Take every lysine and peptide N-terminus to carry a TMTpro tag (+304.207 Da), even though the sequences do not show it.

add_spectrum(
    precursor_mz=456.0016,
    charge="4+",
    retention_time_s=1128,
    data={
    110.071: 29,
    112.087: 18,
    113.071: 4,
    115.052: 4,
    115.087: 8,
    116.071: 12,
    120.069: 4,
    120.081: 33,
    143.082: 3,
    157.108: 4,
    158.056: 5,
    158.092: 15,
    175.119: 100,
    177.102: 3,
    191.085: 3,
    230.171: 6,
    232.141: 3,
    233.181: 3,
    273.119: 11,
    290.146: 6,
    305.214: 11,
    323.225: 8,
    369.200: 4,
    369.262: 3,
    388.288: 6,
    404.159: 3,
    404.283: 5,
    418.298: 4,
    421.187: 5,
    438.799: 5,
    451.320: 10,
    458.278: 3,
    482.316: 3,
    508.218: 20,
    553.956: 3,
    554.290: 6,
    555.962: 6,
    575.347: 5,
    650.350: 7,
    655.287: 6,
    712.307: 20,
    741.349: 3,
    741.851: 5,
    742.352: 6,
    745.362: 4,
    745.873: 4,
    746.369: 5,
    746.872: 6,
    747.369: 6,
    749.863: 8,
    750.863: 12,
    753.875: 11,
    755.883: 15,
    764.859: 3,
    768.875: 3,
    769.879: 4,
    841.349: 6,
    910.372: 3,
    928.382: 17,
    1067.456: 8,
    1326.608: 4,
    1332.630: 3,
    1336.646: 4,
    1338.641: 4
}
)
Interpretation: KRSEGFSMDR, probability 99%
Elemental formula: C65[13C]14H131N19[15N]4O23S | Theoretical neutral mass: 1819.9860 Da | Mass error: -4.8 ppm | Explained intensity: 54% | From protein: Hepatoma-derived growth factor-related protein 2 (HDGFL2, Q7Z4V5) | Precursor neutral mass: 1819.977 Da | Order not fixed by the main ion series: none
Peak assignments: 175.119 = y1+ | 120.081 = imm F | 508.218 = y4+ | 712.307 = y6+ | 112.087 = imm R-NH3 | 928.382 = y8+ | 158.092 = y1-NH3+ | 305.214 = tag ion | 273.119 = y2-NH3+ | 1067.456 = y9-NH3+ | 841.349 = y7+ | 655.287 = y5+ | 290.146 = y2+ | 575.347 = b5-NH3++ | 421.187 = y3+ | 438.799 = b2-NH3++ | 157.108 = y1-H2O+ | 482.316 = b3-NH3++ | 369.262 = b1++ | 910.372 = y8-H2O+ | 404.159 = y3-NH3+

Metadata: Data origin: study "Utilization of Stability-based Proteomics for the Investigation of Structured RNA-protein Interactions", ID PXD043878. Sample species: Homo sapiens. Recorded for this sample: strain: LNCaP; material: nuclear lysate. Digest: trypsin. The spectra come from Orbitrap Exploris 480, and fragmentation was by HCD.